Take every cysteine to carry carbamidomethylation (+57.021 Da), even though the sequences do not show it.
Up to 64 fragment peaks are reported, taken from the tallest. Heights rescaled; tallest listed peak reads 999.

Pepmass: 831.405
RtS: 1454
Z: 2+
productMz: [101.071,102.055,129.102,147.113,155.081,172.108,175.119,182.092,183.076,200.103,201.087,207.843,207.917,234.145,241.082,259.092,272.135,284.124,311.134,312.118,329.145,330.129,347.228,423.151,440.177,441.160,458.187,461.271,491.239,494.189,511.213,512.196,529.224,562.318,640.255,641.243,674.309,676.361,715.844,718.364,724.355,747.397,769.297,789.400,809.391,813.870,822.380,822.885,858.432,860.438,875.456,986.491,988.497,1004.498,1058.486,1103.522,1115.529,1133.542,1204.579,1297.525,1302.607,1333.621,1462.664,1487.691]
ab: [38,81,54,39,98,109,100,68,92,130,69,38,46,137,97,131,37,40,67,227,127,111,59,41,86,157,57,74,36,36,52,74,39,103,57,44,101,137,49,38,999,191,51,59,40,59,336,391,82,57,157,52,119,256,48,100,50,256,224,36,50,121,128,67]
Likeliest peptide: VDSTRDQAANLMANR
Probability: 0.99
Modified residues: none | Cleavages seen: 10 of 14 | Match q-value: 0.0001 | Organism: Homo sapiens | Precursor neutral mass: 1660.795 Da
Annotated peaks: y1 175.119, y4 491.239, y6 718.364, y7 789.400, y8 860.438, y9 988.497, y10 1103.522, y13^2 724.355, b6 674.309, b10 1058.486, b12 1302.607, b14 1487.691, y2-NH3 272.135, y13-NH3^2 715.844, b3-H2O 284.124, p-NH3^2 822.885, Imm-Q 101.071
Further peaks fit a co-eluting peptide: QAEEAEEQANTNLSK (2+, m/z 831.38): y1 147.113, b2 200.103, y2 234.145, b3 329.145, y3 347.228, b4 458.187, y4 461.271, b5 529.224, y5 562.318, y6 676.361, y7 747.397, y8 875.456, y9 1004.498, y10 1133.542, y11 1204.579, y12 1333.621, y13 1462.664

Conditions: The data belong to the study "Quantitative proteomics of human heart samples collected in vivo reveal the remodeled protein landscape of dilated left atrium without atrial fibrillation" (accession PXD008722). Organism(s): Homo sapiens. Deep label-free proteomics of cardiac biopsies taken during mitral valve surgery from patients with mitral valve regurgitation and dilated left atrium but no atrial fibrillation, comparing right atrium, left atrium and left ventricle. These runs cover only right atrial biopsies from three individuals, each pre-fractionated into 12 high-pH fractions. Sample conditions: material: right atrium biopsy; clinical group: mitral valve regurgitation; fraction: 4. Proteins were cut into peptides with trypsin. Note that the data were acquired on Q Exactive with HCD fragmentation.